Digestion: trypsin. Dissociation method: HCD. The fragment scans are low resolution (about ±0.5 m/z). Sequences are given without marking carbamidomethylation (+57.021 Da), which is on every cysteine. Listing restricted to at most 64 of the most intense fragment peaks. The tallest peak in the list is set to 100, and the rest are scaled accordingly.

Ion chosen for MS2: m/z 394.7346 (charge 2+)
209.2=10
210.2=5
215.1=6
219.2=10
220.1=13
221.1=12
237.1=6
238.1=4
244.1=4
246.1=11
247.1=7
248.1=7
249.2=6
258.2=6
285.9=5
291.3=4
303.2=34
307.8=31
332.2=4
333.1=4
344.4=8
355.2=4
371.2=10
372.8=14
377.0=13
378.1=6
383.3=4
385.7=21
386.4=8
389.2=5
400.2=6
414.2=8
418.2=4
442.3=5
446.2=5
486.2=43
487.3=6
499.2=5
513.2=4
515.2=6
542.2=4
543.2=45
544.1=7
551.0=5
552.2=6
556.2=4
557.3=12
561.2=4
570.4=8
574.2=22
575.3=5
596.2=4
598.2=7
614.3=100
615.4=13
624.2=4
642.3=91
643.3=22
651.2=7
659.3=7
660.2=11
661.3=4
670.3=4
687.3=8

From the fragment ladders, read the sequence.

For precursor m/z 394.7346 and charge 2+: neutral mass 787.455 Da.

y series, C-terminal residue first, counted from water plus a proton (19.018):
y2 246.1: +227.1 = a gap that fits A + R, or K/Q + V, or L/I + N (order open)
y3 303.2: +57.1 = G
y4 418.2: +115.0 = D
y5 574.2: +156.0 = R
y6 687.3: +113.1 = L/I
The gap from the last y ion to the whole peptide (MH+) is 101.2, which corresponds to T

b series, read from the N-terminus, beginning at a proton (1.007):
b2 215.1: +214.1 = a gap that fits D + V, or L/I + T (order open)
b3 371.2: +156.1 = R
b4 486.2: +115.0 = D
b5 543.2: +57.0 = G
b6 642.3: +99.1 = V
Last b ion to whole peptide (MH+, less water): 128.2 = K/Q

With a calculated mass of 787.455 Da, TIRDGVK is the matched peptide. The masses do not tell L from I or K from Q, so that choice is not read from the ladders.

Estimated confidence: 0.99
Fragment assignments:
  246.1 y2 +VK
  303.2 y3 +G
  418.2 y4 +D
  574.2 y5 +R
  687.3 y6 +I
  344.4 y6²⁺
  215.1 b2 +TI
  371.2 b3 +R
  486.2 b4 +D
  543.2 b5 +G
  642.3 b6 +V
  400.2 y4-H2O
  556.2 y5-H2O
  557.3 y5-NH3
  670.3 y6-NH3
  385.7 prec-H2O²⁺
  487.3 b4+i
  544.1 b5+i
  575.3 y5+i
  643.3 b6+i